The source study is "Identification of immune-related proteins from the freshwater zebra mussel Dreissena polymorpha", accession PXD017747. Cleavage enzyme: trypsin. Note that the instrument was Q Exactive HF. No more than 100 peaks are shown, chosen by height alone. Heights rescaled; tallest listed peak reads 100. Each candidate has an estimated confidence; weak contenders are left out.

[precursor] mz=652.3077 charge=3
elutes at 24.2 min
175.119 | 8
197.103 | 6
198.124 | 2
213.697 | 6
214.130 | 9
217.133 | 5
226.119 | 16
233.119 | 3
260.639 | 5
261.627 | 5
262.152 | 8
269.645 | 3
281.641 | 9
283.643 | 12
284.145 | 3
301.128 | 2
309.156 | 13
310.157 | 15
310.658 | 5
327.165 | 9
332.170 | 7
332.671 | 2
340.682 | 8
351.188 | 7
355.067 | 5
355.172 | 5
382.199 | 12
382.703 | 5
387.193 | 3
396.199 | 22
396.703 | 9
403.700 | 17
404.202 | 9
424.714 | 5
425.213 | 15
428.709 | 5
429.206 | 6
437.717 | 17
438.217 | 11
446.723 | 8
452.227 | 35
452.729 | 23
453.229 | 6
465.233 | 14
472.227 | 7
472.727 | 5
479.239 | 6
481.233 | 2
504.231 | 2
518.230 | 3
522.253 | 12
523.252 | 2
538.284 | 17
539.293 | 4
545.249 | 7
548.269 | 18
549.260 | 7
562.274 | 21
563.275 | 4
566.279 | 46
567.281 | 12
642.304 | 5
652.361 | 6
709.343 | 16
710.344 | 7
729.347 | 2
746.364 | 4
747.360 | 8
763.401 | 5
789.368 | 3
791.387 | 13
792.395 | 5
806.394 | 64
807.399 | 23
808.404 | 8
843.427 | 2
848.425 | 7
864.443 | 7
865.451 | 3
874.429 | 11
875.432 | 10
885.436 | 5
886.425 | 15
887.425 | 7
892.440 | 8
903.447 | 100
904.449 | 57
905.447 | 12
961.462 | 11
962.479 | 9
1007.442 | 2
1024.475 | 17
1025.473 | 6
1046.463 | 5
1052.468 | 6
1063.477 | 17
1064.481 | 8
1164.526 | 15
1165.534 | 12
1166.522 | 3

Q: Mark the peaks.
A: 175.119 = y1 +R; 262.152 = y2 +S; 425.213 = y3 +Y; 562.274 = y4 +H; 281.641 = y4++; 709.343 = y5 +F; 355.172 = y5++; 806.394 = y6 +P; 403.700 = y6++; 903.447 = y7 +P; 452.227 = y7++; 1063.477 = y8 +C[Carbamidomethyl]; 1164.526 = y9 +T; 214.130 = b2 +GR; 351.188 = b3 +H; 465.233 = b4 +N; 233.119 = b4++; 566.279 = b5 +T; 283.643 = b5++; 332.170 = b6++ +P; 791.387 = b7 +Q; 396.199 = b7++; 892.440 = b8 +T; 446.723 = b8++; 1052.468 = b9 +C[Carbamidomethyl]; 545.249 = y4-NH3; 789.368 = y6-NH3; 885.436 = y7-H2O; 886.425 = y7-NH3; 197.103 = b2-NH3; 548.269 = b5-H2O; 387.193 = b7-H2O++; 874.429 = b8-H2O; 437.717 = b8-H2O++; 518.230 = b9-NH3++; 538.284 = a5; 763.401 = a7; 864.443 = a8; 1024.475 = a9; 198.124 = int(PQ-CO); 226.119 = int(PQ); 301.128 = int(HY); 309.156 = int(TPQ-H2O); 327.165 = int(TPQ); 479.239 = int(PPFH); 642.304 = int(PPFHY); 284.145 = b5++ 13C; 332.671 = b6++ 13C; 396.703 = b7++ 13C; 404.202 = y6++ 13C; 438.217 = b8-H2O++ 13C; 452.729 = y7++ 13C; 453.229 = y7++ 13C2; 539.293 = a5 13C; 563.275 = y4 13C; 567.281 = b5 13C; 710.344 = y5 13C; 792.395 = b7 13C; 807.399 = y6 13C; 808.404 = y6 13C2; 865.451 = a8 13C; 875.432 = b8-H2O 13C; 887.425 = y7-NH3 13C; 904.449 = y7 13C; 905.447 = y7 13C2; 1025.473 = a9 13C; 1064.481 = y8 13C; 1165.534 = y9 13C

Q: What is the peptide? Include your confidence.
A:
1. GRHNTPQTC[Carbamidomethyl]PPFHYSR 0.99

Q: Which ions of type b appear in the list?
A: b2, b3, b4, b5, b6, b7, b8 and b9.

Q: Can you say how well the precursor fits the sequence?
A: The expected m/z is 652.3078, making the error -0.2 ppm.

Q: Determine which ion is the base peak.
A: What appears at m/z 903.447 is y7, namely the last 7 residues (PPFHYSR), charge 1+.

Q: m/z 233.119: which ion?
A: The ion at m/z 233.119 is b4++, corresponding to the first 4 residues (GRHN), charge 2+.